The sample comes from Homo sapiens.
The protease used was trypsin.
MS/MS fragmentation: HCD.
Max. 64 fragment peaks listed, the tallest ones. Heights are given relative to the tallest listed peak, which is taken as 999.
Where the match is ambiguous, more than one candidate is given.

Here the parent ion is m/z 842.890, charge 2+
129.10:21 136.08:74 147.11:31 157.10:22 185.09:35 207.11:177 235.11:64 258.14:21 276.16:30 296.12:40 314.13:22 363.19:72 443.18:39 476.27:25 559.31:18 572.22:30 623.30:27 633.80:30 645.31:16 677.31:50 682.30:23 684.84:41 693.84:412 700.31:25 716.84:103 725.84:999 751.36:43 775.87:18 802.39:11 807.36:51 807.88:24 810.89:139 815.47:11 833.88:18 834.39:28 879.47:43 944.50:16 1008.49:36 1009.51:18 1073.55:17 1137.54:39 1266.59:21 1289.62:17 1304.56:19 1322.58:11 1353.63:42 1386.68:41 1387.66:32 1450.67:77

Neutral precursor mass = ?
1683.765 Da. Working: subtract the proton mass 1.00728 from the m/z, then multiply by 2.

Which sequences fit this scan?
AYPSEEEKQM(+15.99)LSEK (high)

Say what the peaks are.
y1-H2O+ (129.10), Y immonium (136.08), y1+ (147.11), PS-CO internal (157.10), PS internal (185.09), a2+ (207.11), b2+ (235.11), y2-H2O+ (258.14), y2+ (276.16), PSE-H2O internal (296.12), PSE internal (314.13), y3+ (363.19), PSEE internal (443.18), y4+ (476.27), y5-CH4SO+ (559.31), PSEEE internal (572.22), y5+ (623.30), y10++ (633.80), y11-CH4SO++ (645.31), y11++ (677.31), y12-CH4SO++ (693.84), PSEEEK internal (700.31), y12-H2O++ (716.84), y12++ (725.84), y6+ (751.36), y13++ (807.36), p-CH4SO++ (810.89), p-H2O++ (833.88), p-NH3++ (834.39), y7+ (879.47), y8-CH4SO+ (944.50), y8+ (1008.49), y9+ (1137.54), y10+ (1266.59), y11-CH4SO+ (1289.62), b11+ (1322.58), y11+ (1353.63), y12-CH4SO+ (1386.68), y12+ (1450.67)

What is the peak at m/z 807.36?
The peak at m/z 807.36 comes from y13++, that is, the last 13 residues (YPSEEEKQMLSEK), charge 2+.

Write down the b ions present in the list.
b2 and b11.